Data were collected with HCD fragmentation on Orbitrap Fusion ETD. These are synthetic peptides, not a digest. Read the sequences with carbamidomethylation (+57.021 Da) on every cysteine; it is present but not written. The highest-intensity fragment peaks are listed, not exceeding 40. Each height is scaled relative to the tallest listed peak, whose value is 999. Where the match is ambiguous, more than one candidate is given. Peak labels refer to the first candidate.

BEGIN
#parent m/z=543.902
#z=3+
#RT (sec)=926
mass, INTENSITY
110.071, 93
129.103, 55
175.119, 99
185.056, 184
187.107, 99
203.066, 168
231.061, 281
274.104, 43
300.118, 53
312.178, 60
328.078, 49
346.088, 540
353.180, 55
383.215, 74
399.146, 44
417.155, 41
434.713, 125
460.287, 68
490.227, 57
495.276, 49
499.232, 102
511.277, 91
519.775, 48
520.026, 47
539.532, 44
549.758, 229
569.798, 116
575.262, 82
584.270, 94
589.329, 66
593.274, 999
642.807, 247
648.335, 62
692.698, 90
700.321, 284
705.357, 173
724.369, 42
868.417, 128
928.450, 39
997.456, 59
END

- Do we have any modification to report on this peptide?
  No, there is none to report.

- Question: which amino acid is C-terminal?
  Arginine, symbol R.

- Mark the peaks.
  y1+ at 175.119; y2+ at 312.178; y3+ at 383.215; y4+ at 511.277; y5+ at 648.335; y6+ at 705.357; y6++ at 353.180; y7+ at 868.417; y7++ at 434.713; y8+ at 997.456; y8++ at 499.232; y9++ at 549.758; y10++ at 593.274; y11++ at 642.807; y12++ at 700.321; b2+ at 231.061; b3+ at 346.088; y8-H2O++ at 490.227; y10-H2O++ at 584.270; b3-H2O+ at 328.078; a2+ at 203.066; int VS at 187.107; imm. H at 110.071

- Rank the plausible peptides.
  * DDDVSTEYGHQAHR (very strong, 99%)

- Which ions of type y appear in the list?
  y1, y2, y3, y4, y5, y6, y7, y8, y9, y10, y11 and y12.